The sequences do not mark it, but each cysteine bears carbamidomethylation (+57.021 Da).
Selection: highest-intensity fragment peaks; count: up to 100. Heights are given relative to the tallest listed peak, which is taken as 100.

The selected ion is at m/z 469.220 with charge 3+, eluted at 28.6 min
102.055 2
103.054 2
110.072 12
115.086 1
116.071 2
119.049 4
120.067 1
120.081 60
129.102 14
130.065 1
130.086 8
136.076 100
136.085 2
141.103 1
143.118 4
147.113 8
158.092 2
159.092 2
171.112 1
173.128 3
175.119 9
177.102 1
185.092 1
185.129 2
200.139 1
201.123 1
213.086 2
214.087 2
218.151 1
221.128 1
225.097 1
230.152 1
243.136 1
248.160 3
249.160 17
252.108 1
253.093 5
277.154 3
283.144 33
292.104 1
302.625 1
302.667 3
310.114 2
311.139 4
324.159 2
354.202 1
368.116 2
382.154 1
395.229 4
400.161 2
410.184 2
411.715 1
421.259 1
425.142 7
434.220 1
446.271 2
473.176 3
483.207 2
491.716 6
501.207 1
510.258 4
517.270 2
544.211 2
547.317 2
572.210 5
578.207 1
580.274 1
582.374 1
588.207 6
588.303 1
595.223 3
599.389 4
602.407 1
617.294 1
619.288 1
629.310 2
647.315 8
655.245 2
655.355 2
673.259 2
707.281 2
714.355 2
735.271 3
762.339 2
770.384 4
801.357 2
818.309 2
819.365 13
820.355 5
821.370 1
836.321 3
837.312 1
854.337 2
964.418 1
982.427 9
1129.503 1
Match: IYFYGDHDFTK (confidence 0.99)
Modified residues: none
Elemental formula: C68H88N14O19
Monoisotopic mass: 1404.6350 Da
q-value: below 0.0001
From protein: 1 acyl sn glycerol 3 phosphate acyltransferase (EmuJ_000439000, A0A068Y4E7)
Observed mass: 1404.638 Da
Order taken from the database: I1-Y2
Annotated peaks: 147.113 y1, 248.160 y2, 395.229 y3, 510.258 y4, 647.315 y5, 324.159 y5(2+), 762.339 y6, 819.365 y7, 410.184 y7(2+), 982.427 y8, 491.716 y8(2+), 1129.503 y9, 277.154 b2, 129.102 y1-H2O, 130.086 y1-NH3, 230.152 y2-H2O, 116.071 y2-NH3(2+), 629.310 y5-H2O, 801.357 y7-H2O, 964.418 y8-H2O, 483.207 y8-NH3(2+), 249.160 a2, 225.097 int DH-CO, 253.093 int DH, 283.144 int YF-CO, 310.114 int GDH, 311.139 int YF, 400.161 int HDF, 425.142 int GDHD, 473.176 int YGDH, 501.207 int HDFT, 110.072 immonium H, 120.081 immonium F, 136.076 immonium Y

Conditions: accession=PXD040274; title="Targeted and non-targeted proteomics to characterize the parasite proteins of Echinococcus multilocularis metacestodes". Species of origin: Echinococcus multilocularis. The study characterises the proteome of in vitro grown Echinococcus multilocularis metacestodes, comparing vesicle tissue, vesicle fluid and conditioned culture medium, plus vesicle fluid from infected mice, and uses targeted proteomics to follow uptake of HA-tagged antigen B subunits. Sample details: material: metacestode vesicle tissue; method: nanoLC C18, Q Exactive, data-dependent label-free. The peptides result from digestion with trypsin. Fragmentation technique: HCD.